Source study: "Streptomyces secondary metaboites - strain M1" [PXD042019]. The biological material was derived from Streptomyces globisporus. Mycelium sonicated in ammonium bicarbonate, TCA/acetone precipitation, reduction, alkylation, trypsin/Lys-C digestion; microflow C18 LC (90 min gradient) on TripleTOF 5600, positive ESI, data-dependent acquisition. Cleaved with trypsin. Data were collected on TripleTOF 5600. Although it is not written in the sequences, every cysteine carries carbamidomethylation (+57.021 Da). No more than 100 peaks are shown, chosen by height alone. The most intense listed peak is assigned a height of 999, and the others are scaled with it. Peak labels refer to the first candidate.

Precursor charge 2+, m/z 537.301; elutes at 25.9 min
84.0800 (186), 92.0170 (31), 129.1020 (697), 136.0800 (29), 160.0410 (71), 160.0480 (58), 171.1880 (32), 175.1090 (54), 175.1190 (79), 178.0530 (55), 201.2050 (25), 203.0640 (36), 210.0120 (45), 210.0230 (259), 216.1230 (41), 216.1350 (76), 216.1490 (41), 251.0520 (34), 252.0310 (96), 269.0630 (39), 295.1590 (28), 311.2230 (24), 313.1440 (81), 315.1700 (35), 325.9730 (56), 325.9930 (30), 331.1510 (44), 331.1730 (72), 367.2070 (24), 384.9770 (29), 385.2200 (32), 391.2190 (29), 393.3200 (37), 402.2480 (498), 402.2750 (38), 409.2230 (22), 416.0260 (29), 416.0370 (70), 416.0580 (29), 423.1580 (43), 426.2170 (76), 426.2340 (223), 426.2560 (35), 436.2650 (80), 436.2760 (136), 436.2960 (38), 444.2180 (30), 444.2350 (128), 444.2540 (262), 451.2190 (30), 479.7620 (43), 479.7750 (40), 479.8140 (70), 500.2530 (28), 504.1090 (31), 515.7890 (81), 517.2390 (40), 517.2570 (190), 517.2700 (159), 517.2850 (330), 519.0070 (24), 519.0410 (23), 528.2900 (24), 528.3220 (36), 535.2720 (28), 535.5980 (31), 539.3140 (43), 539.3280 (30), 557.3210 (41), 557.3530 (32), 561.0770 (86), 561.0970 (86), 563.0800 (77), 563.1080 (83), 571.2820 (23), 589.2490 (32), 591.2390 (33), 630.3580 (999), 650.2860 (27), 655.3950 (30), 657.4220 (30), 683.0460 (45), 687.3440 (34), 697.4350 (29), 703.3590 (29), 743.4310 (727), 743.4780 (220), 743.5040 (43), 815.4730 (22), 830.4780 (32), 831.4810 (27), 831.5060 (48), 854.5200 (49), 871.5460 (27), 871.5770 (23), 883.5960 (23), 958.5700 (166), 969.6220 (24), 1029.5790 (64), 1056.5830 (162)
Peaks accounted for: 175.1190 -> y1; 402.2480 -> y4; 517.2700 -> y5; 630.3580 -> y6; 743.4310 -> y7; 871.5460 -> y8; 436.2760 -> y8++; 958.5700 -> y9; 203.0640 -> b2; 444.2540 -> b4; 557.3210 -> b5; 385.2200 -> y4-NH3; 500.2530 -> y5-NH3; 854.5200 -> y8-NH3; 426.2340 -> b4-H2O; 539.3140 -> b5-H2O; 528.2900 -> prec-H2O++; 84.0800 -> imm. K-NH3
Peptide matches: {"DSKLIDGAVR": "almost certain, 99%"}
Calculated mass: 1072.5877 Da | Intensity explained: 42% | Backbone bonds with an ion: 7 of 9 | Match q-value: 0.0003 | Protein: Large ribosomal subunit protein uL5 (rplE, A0ABN8UUK2) | Protein positions: 51-60 | Species: Streptomyces globisporus | Measured neutral mass: 1072.587 Da | Order not shown by the fragments: G7-V9